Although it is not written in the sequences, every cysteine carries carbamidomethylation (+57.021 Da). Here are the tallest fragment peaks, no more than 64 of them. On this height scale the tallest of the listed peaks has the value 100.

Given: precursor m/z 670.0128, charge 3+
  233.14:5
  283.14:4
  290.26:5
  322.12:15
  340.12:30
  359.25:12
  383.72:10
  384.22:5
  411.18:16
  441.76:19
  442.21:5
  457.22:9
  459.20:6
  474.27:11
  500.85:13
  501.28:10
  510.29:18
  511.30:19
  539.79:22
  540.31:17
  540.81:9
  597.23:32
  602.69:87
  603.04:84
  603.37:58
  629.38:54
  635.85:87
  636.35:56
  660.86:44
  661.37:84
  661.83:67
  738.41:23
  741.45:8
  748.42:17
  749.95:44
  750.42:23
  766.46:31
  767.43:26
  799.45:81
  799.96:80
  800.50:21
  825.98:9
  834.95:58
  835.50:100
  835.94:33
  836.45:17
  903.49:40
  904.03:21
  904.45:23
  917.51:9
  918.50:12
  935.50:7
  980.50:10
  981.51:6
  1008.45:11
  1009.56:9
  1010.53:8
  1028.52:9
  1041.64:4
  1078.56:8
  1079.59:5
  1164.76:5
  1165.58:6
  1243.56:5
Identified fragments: 459.20 (y3 +HFR), 629.38 (y5 +GI), 766.46 (y6 +H), 383.72 (y6^2), 903.49 (y7 +H), 500.85 (y8^2 +P), 635.85 (y10^2 +RN), 749.95 (y12^2 +ID), 799.45 (y13^2 +V), 834.95 (y14^2 +A), 602.69 (y15^3 +H), 340.12 (b3 +AMH), 411.18 (b4 +A), 510.29 (b5 +V), 738.41 (b7 +ID), 1008.45 (b9 +RN), 917.51 (b16^2), 442.21 (y3-NH3), 748.42 (y6-H2O), 825.98 (y14-H2O^2), 322.12 (y2 or b3-H2O)
Best hit: AMHAVIDRNPHHGIHFR (prob. 99%)
Elemental formula: C88H134N32O21S
Organism: Acidithiobacillus caldus

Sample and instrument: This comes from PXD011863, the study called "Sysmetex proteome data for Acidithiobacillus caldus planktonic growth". The material is from Acidithiobacillus caldus. The sample: material: planktonic cells. Proteolysis: trypsin. Acquisition was done on LTQ Orbitrap Elite. Fragment m/z values are accurate only to about 0.5.